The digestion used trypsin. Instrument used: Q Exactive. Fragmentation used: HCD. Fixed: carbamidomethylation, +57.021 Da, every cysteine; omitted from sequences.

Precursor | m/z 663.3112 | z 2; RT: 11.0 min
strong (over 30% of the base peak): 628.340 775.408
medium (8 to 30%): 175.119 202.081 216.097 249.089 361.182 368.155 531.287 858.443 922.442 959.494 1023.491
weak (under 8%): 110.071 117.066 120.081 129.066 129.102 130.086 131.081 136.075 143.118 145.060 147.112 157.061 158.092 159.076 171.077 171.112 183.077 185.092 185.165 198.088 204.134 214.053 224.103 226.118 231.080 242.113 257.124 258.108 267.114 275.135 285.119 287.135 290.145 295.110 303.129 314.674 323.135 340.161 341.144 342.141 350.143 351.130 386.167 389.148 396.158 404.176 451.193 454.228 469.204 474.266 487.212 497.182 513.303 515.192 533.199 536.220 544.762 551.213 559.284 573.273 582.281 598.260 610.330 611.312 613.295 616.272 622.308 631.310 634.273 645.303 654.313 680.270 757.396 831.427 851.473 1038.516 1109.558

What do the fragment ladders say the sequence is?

Since the precursor at m/z 663.3112 has charge 2+, its neutral mass is 1324.608 Da.

y ladder, read from the C-terminal end, beginning with water plus a proton (19.018):
y1 175.119: +156.101 = R
y2 290.145: +115.026 = D
y3 361.182: +71.037 = A
y4 474.266: +113.084 = L/I
y5 531.287: +57.021 = G
y6 628.340: +97.053 = P
y7 775.408: +147.068 = F
y8 922.442: +147.034 = M(+15.99)
y9 1023.491: +101.049 = T
What remains between the final y ion and the whole peptide (MH+)? 302.12 = unidentified residues

The b-ion series, read from the N-terminus, with a start of 1.007 (one proton):
b2 145.060: +144.053 = a gap (could be G + S, in either order)
b3 202.081: +57.021 = G
b4 303.129: +101.048 = T
b5 404.176: +101.047 = T
b6 551.213: +147.037 = M(+15.99)

Combined: <144.053>GTTM[Oxidation]FPGLADR. These steps give only the mass of each gap. Each L may be isoleucine.

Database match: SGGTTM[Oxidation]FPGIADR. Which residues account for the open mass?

144.053: SG, 144.053 by calculation
Total: 1324.608 Da calculated, 1324.608 Da from the precursor.

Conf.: 0.99
Assigned peaks:
117.066: a2
120.081: immonium F
131.081: internal GT-CO
143.118: internal GI-CO
145.060: b2
158.092: y1-NH3
159.076: internal GT
171.112: internal GI
175.119: y1
198.088: internal GGT-H2O
202.081: b3
216.097: internal GGT
231.080: internal TM[Oxidation]-H2O
249.089: internal TM[Oxidation]
267.114: internal M[Oxidation]F-CO
275.135: a4
285.119: b4-H2O
290.145: y2
295.110: internal M[Oxidation]F
303.129: b4
314.674: y6^2
361.182: y3
386.167: b5-H2O
396.158: internal TM[Oxidation]F
404.176: b5
454.228: internal PGIAD
474.266: y4
487.212: b6-CH4SO
531.287: y5
533.199: b6-H2O
551.213: b6
582.281: y11-H2O^2
610.330: y6-H2O
611.312: y6-NH3
628.340: y6
631.310: prec-CH4SO^2
680.270: b7-H2O
757.396: y7-H2O
775.408: y7
858.443: y8-CH4SO
922.442: y8
959.494: y9-CH4SO
1023.491: y9